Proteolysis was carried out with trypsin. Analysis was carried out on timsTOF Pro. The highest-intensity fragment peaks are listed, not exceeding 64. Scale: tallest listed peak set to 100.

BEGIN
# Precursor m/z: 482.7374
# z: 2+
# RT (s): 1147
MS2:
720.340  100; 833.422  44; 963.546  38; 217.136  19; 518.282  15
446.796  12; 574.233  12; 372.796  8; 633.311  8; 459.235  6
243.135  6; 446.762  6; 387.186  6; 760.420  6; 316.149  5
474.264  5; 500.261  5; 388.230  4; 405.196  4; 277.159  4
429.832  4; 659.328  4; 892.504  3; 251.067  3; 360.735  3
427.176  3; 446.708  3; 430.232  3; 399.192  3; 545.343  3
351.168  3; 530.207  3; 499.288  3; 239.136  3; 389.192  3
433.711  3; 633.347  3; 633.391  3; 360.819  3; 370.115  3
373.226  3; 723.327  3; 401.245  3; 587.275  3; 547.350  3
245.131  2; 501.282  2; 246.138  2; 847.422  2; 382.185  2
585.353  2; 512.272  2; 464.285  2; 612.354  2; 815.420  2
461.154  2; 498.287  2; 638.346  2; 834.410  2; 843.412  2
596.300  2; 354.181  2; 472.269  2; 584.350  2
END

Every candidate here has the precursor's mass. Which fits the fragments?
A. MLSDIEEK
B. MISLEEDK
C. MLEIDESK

MLSDIEEK, listed as A.

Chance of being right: 99%
Fragment assignments: [(217.136, "a2"), (243.135, "internal IE"), (245.131, "b2"), (316.149, "internal LSD"), (387.186, "y3-H2O"), (405.196, "y3"), (518.282, "y4"), (633.311, "y5"), (720.340, "y6"), (815.420, "y7-H2O"), (833.422, "y7")]